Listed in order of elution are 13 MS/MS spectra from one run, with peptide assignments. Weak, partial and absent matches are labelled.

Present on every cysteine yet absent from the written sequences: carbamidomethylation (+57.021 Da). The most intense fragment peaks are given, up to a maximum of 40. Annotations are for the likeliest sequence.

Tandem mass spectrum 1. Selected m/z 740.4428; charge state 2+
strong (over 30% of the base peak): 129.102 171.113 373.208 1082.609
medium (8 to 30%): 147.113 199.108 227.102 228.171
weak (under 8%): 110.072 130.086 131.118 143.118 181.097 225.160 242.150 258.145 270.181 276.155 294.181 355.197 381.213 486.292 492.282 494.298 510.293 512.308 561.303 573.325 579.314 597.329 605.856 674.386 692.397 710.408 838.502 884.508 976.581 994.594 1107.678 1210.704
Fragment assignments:
y1	147.11
y2	276.16
y3	373.21
y4	486.29
y5	573.33
y8	884.51
y10	1082.61
y11	1210.70
y11^2+	605.86
b2	171.11
b3	270.18
b10	994.59
b11	1107.68
y1-H2O	129.10
y1-NH3	130.09
y2-H2O	258.15
y3-H2O	355.20
b10-H2O	976.58
a2	143.12
internal PT-H2O	181.10
internal PT	199.11
internal PQ[Deamidated]	227.10
internal VK	228.17
internal PTPTI	510.29
internal PTISI	512.31
internal PTPTIS	597.33
Top hit: VAVKPTPTISIPQ[Deamidated]K
Certainty: very strong, 99%

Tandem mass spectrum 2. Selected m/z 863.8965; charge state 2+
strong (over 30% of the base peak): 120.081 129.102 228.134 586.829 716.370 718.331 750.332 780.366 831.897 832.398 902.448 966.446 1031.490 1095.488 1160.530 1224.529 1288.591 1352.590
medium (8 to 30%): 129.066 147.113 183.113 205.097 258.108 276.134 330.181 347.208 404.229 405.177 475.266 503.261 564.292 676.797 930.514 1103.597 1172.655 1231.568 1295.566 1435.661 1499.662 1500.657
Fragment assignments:
y1	147.11
y4	564.29
y6	780.37
y7	966.45
y8	1095.49
y9	1224.53
y10	1295.57
y11	1352.59
y11^2+	676.80
y12	1499.66
y12^2+	750.33
b2	129.07
b3	228.13
b6	503.26
y1-H2O	129.10
y6-CH4SO	716.37
y7-CH4SO	902.45
y8-CH4SO	1031.49
y9-CH4SO	1160.53
y10-CH4SO	1231.57
y11-CH4SO	1288.59
y12-CH4SO	1435.66
y12-CH4SO^2+	718.33
a6	475.27
precursor-CH4SO^2+	831.90
internal FG	205.10
internal GAE	258.11
internal FGA	276.13
internal FGAE	405.18
F immonium	120.08
precursor-CH4SO^2+ M+1	832.40
y12 M+1	1500.66
Top hit: AGVFGAEQ[Deamidated]WSENM[Oxidation]RK
Certainty: very strong, 99%

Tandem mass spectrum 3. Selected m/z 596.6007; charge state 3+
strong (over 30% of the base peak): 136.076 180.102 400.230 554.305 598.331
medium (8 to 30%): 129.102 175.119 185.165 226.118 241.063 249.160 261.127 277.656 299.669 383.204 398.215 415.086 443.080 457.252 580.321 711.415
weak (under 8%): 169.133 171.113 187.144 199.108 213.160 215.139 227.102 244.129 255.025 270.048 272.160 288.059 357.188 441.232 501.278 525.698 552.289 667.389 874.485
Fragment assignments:
y1	175.12
y3	400.23
y4	501.28
y5	598.33
y5^2+	299.67
y6	711.42
y7	874.49
b2	261.13
b3	443.08
y3-NH3	383.20
y5-H2O	580.32
a3	415.09
internal PT-CO	171.11
internal PT	199.11
internal PQ	226.12
internal DK	244.13
Y immonium	136.08
Top hit: LM[Oxidation]EEVDKYIPTPQR + an iron(III) ion in place of three protons (+52.911 Da) (site open)
Certainty: strong, 90%

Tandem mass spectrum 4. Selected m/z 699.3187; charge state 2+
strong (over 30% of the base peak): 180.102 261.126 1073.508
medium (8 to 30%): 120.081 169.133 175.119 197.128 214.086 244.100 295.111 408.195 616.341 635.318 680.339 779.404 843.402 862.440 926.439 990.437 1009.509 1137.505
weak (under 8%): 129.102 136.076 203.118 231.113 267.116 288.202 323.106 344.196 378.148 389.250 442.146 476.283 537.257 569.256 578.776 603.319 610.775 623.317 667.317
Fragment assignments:
y1	175.12
y2	288.20
y3	389.25
y4	476.28
y8	990.44
y9	1137.51
y9^2+	569.26
b2	261.13
b3	408.20
b2-CH4SO	197.13
b3-CH4SO	344.20
precursor-CH4SO^2+	667.32
F immonium	120.08
Y immonium	136.08
Top hit: LM[Oxidation]FM[Dioxidation]YGMSTLR
Certainty: weak, 50%
Lower-ranked matches: LM[Oxidation]FMYGM[Dioxidation]STLR - very weak, 35%
The fragments leave the site open.

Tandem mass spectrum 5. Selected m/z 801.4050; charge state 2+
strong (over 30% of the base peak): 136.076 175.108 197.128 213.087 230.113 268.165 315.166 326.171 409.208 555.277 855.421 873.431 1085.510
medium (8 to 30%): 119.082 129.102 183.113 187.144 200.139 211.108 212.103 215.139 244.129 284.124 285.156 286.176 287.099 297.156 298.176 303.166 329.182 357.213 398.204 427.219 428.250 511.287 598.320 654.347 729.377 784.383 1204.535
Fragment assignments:
y2	175.11
y3	303.17
y7	729.38
b2	215.14
b3	286.18
b4	357.21
b5	428.25
b10	873.43
b12	1085.51
y3-H2O	285.16
b2-H2O	197.13
b3-H2O	268.17
b6-H2O	511.29
b7-H2O	598.32
b9-H2O	784.38
b10-H2O	855.42
a2	187.14
internal TAA	244.13
internal APD	284.12
internal TAAA	315.17
internal PDI	326.17
internal TQV	329.18
internal PDIT	427.22
internal PDITQ	555.28
internal PDITQV	654.35
Top hit: ITAAATSGEAPDITQVG
Certainty: very strong, 99%

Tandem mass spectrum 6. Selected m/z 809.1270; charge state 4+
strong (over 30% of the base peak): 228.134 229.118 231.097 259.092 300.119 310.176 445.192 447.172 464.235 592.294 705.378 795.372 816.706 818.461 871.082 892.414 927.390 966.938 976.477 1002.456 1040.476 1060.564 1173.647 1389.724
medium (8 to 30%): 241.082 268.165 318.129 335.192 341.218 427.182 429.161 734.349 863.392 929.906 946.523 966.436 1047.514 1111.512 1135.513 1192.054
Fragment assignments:
y7	927.39
y8	1040.48
y9	1111.51
y15^2+	929.91
b3	318.13
b4	447.17
b3-H2O	300.12
b4-H2O	429.16
internal INI	341.22
Top hit: STEEINILM[Oxidation]QSIHEESQHAIESM[Dioxidation]EIMR
Certainty: very weak, 25%
Lower-ranked matches: STEEINILM[Oxidation]QSIHEESQHAIESMEIM[Dioxidation]R - very weak, 15%
The fragments leave the site open.

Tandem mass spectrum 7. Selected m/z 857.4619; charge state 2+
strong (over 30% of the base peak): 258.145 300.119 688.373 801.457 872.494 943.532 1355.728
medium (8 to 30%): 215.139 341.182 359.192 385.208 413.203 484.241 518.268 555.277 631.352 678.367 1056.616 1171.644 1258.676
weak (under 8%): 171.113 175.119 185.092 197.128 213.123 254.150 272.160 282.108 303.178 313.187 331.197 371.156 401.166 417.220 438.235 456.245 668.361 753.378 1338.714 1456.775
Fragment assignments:
y1	175.12
y2	303.18
y3	417.22
y4	518.27
y5	631.35
y6	688.37
y7	801.46
y8	872.49
y9	943.53
y10	1056.62
y11	1171.64
b8-H2O	753.38
internal GL	171.11
internal LT-H2O	197.13
internal LT	215.14
internal GLT-H2O	254.15
internal GLT	272.16
internal AALG	313.19
Top hit: AGLTAEDIAALGITNQR
Certainty: moderate, 75%

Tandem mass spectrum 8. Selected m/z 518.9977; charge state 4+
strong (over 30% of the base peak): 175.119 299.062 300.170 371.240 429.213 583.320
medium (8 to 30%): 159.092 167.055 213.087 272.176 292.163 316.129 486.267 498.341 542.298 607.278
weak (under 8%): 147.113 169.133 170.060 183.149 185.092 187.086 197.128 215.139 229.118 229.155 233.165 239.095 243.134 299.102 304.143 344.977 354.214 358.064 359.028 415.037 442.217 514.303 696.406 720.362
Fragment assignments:
y1	175.12
y3	371.24
y4	486.27
y5	583.32
y5^2+	292.16
y6	696.41
b2	300.17
b3	429.21
b4	542.30
y3-NH3	354.21
a2	272.18
a4	514.30
internal PV-CO	169.13
internal PD-CO	185.09
internal PV	197.13
internal PD	213.09
internal EL-CO	215.14
internal EL	243.13
internal WE	316.13
internal D[Cation:Al]AM[Oxidation]	358.06
W immonium	159.09
Top hit: IWELIDAM[Oxidation]DSYIPDPVR with an aluminium ion in place of three protons (+23.958 Da); the site is not settled
Certainty: strong, 90%

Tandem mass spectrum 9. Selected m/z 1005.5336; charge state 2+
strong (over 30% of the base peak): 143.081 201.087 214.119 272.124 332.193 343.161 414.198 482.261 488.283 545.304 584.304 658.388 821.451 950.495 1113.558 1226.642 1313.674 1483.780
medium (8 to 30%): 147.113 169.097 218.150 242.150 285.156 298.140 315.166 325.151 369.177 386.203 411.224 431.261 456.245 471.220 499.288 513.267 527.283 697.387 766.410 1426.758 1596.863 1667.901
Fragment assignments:
y1	147.11
y2	218.15
y3	332.19
y4	431.26
y5	488.28
y6	545.30
y7	658.39
y8	821.45
y9	950.50
y10	1113.56
y11	1226.64
y12	1313.67
y13	1426.76
y14	1483.78
y15	1596.86
y16	1667.90
b2	143.08
b3	214.12
b4	343.16
b5	414.20
b6	527.28
b7	584.30
b8	697.39
y3-NH3	315.17
b4-H2O	325.15
b9-H2O	766.41
a5	386.20
a6	499.29
internal AE	201.09
internal ALG	242.15
internal AAE	272.12
internal VNA	285.16
Top hit: AAAEALGLSLYQ[Deamidated]YIGGVNAK
Certainty: very strong, 99%

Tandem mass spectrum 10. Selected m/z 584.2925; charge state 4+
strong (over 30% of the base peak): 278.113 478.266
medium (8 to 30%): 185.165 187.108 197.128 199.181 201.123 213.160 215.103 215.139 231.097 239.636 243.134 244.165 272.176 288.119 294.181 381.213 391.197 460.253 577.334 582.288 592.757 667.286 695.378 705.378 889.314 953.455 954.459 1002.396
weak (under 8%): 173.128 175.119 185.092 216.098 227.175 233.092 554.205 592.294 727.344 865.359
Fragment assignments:
y2	294.18
y3	381.21
y4	478.27
y4^2+	239.64
y5	577.33
b2	278.11
b3	391.20
b7	889.31
b8	1002.40
y4-H2O	460.25
internal LS-CO	173.13
internal PS	185.09
internal LV-CO	185.17
internal VP	197.13
internal LL-CO	199.18
internal LS	201.12
internal LV	213.16
internal IT	215.14
internal LL	227.18
internal TE	231.10
internal EL	243.13
internal SAE	288.12
Top hit: YNITEEDLLSAELELVPSFK with an aluminium ion in place of three protons (+23.958 Da) (unlocalised)
Certainty: weak, 40%

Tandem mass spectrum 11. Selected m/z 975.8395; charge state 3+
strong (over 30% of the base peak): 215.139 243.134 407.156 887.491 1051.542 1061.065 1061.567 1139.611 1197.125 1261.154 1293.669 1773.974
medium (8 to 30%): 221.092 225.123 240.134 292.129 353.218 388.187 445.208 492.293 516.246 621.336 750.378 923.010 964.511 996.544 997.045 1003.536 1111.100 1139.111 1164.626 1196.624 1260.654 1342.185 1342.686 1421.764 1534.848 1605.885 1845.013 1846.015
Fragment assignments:
y9	1051.54
y10	1164.63
y11	1293.67
y12	1421.76
y13	1534.85
y14	1605.89
y16	1773.97
y16^2+	887.49
y17	1845.01
y17^2+	923.01
y18^2+	996.54
y19^2+	1061.07
y21^2+	1139.11
y22^2+	1196.62
y24^2+	1260.65
y25^2+	1342.19
b2	243.13
b2-H2O	225.12
b3-H2O	388.19
b4-H2O	445.21
b5-H2O	516.25
a2	215.14
internal YG	221.09
internal APA	240.13
internal YGA	292.13
internal PAAL	353.22
internal YGAD	407.16
y18^2+ M+1	997.05
y19^2+ M+1	1061.57
y21^2+ M+1	1139.61
y22^2+ M+1	1197.13
y24^2+ M+1	1261.15
y25^2+ M+1	1342.69
y17 M+1	1846.02
Top hit: EIYGADGVEFAPAALKEIN[Deamidated]TLEELGFK
Certainty: strong, 85%

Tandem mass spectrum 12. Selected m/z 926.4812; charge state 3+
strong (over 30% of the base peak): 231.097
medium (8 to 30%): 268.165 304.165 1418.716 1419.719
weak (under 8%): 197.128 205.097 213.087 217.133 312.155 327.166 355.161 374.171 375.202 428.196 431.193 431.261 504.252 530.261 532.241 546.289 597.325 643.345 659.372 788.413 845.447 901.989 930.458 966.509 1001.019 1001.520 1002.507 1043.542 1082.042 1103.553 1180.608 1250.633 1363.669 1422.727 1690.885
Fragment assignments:
y2	231.10
b3	268.17
b6	643.35
b9	930.46
b10	1043.54
b13	1422.73
b16^2+	845.45
b17^2+	901.99
b18^2+	966.51
b20^2+	1082.04
y2-H2O	213.09
y3-H2O	312.16
y6-H2O	597.33
internal VP	197.13
internal PFE	374.17
internal GPFE	431.19
Top hit: IGPFEVESALLEHPAVLECAITAVPD
Certainty: strong, 90%

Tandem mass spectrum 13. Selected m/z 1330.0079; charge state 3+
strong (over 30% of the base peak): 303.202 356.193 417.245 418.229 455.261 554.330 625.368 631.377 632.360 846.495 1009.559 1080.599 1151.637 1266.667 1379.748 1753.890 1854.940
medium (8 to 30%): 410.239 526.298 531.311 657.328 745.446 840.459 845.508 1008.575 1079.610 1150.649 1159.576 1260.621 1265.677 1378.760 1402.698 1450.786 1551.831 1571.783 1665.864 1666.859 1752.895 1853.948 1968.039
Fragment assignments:
y12	1571.78
b23^2+	1265.68
b12-H2O^2+	631.38
Top hit: DRLIGILNGIDVELYNPATDPHIYVNFTN[Deamidated]EWEKK
Certainty: very weak, 10%
Lower-ranked matches: DRLIGILNGIDVELYNPATDPHIYVN[Deamidated]FTNEWEKK - very weak, 10%; QIISDFYNFILNAMPSTGADEDAIRELLSGIFRDR - very weak, 5%

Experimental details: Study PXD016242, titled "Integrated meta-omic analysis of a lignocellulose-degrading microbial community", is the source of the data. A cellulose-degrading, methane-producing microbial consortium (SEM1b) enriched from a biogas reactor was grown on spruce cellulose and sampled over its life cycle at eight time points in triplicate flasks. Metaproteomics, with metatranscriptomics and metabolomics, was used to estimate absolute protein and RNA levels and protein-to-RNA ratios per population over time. Sample details: organism: SEM1b microbial consortium (Ruminiclostridium thermocellum, Coprothermobacter proteolyticus, Methanothermobacter thermautotrophicus and others); material: cells from culture; medium: spruce cellulose medium; time: 23 h. Protein digestion was performed with trypsin. Spectra from Q Exactive, fragmentation method HCD.